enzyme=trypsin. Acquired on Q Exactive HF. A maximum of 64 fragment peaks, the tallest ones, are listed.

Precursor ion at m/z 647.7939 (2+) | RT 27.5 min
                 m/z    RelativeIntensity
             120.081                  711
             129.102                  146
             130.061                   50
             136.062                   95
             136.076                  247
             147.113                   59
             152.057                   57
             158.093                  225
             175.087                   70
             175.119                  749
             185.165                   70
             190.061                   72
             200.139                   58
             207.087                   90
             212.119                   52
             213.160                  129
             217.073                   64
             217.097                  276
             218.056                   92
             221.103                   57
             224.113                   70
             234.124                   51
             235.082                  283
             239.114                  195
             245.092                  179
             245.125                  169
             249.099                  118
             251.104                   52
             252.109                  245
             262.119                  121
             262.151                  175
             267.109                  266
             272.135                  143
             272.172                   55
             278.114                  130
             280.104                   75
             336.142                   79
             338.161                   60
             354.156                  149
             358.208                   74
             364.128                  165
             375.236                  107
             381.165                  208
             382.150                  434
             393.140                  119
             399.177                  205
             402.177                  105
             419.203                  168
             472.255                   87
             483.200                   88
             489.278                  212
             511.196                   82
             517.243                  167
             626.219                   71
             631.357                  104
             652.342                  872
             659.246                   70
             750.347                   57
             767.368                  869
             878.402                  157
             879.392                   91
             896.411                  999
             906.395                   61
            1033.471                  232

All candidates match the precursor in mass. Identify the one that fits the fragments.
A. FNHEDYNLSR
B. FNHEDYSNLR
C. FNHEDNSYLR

FNHEDYNLSR, option A. b and y ions that find a matching peak: 11 for A, 9 for B and 8 for C.

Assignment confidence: 99%
Identified fragments: imm(F) at 120.081, imm(Y) at 136.076, y1-17 at 158.093, y1 at 175.119, internal-NH-28 at 224.113, a2 at 234.124, internal-HE-28 at 239.114, b2-17 at 245.092, y2-17 at 245.125, internal-HE-18 at 249.099, internal-NH at 252.109, b2 at 262.119, y2 at 262.151, internal-HE at 267.109, internal-YN at 278.114, y3-17 at 358.208, y3 at 375.236, b3-18 at 381.165, b3-17 at 382.150, internal-DYN at 393.140, b3 at 399.177, y4-17 at 472.255, y4 at 489.278, b4-17 at 511.196, y8(2+) at 517.243, b5-17 at 626.219, y5 at 652.342, y6-17 at 750.347, y6 at 767.368, y7-18 at 878.402, y7-17 at 879.392, y7 at 896.411, y8 at 1033.471